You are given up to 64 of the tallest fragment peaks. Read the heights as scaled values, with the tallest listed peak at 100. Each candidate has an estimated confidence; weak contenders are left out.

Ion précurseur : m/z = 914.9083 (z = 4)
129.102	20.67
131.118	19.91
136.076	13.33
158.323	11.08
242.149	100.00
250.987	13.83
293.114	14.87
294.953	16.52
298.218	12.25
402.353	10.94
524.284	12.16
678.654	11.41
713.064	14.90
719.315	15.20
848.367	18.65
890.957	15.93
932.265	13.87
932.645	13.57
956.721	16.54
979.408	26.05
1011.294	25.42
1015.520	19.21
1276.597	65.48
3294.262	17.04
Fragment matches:
m/z 848.367: y6
m/z 979.408: y7
m/z 1276.597: y10
m/z 242.149: b2
m/z 293.114: internal YE
m/z 136.076: immonium Y
Proposed sequence: IQIFEKGDFSGQMYETTEDC(cam)PSIMEQ(deam)FHMR via the M+1 peak - low, 60%; else something unlisted - low, 40%

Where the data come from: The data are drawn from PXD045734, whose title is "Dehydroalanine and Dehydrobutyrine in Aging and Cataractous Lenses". The material is from Homo sapiens. Recorded for this sample: material: lens fiber cells; extract: urea-soluble fraction; lens region: inner nucleus. Proteins were subjected to digestion with trypsin. For these measurements the instrument was Q Exactive and fragmentation was done by HCD.